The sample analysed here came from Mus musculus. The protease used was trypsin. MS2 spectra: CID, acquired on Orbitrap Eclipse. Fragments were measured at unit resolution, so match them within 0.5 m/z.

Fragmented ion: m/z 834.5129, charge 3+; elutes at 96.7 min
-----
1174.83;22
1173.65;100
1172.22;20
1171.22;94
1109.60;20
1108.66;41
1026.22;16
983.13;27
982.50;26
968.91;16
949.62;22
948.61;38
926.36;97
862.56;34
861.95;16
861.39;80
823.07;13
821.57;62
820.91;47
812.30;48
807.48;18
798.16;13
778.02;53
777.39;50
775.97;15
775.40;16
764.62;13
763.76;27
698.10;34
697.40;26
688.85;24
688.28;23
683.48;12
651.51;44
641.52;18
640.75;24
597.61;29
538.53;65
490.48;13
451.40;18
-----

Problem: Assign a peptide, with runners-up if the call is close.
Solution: [+304.2071]-IK[+304.2071]ELTSIC[+57.0215]SPIISK[+304.2071]
Confidence: high, 99%
Competing matches: none in contention

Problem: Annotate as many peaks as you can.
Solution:
y1	451.40
b3²⁺	490.48
y2	538.53
b5²⁺	597.61
y3	651.51
b7²⁺	697.40
b8²⁺	777.39
b9²⁺	820.91
y5	861.39
b11²⁺	926.36
y6	948.61
y6 isotope	949.62
b12²⁺	982.50
b13²⁺	1026.22
y7	1108.66
y7 isotope	1109.60